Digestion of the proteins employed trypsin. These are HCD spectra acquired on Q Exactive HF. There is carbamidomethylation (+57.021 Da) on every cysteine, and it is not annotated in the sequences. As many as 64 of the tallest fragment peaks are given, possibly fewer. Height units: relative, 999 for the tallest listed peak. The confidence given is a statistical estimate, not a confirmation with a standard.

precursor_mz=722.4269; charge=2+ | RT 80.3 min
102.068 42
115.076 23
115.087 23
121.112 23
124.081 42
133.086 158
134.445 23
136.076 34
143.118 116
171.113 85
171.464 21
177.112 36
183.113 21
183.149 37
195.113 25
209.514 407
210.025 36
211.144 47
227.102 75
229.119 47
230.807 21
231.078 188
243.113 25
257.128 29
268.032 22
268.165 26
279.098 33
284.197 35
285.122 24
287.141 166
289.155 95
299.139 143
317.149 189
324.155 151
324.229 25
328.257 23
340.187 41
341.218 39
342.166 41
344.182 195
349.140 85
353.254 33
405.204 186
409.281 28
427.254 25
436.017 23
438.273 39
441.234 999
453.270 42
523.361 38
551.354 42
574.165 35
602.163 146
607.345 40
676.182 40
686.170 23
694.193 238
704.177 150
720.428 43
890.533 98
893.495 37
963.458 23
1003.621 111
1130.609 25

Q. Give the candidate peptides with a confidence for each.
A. GLLGPLPLELPPEV - 99%

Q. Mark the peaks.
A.
a2: 143.118
b2: 171.113
y2-H2O: 229.119
LGP internal: 268.165
b3: 284.197
PPE internal: 324.155
LPL internal: 324.229
PLE internal: 340.187
b4: 341.218
y3: 344.182
b5: 438.273
y4: 441.234
LPLE internal: 453.270
a6: 523.361
b6: 551.354
b9: 890.533
y8: 893.495
b10: 1003.621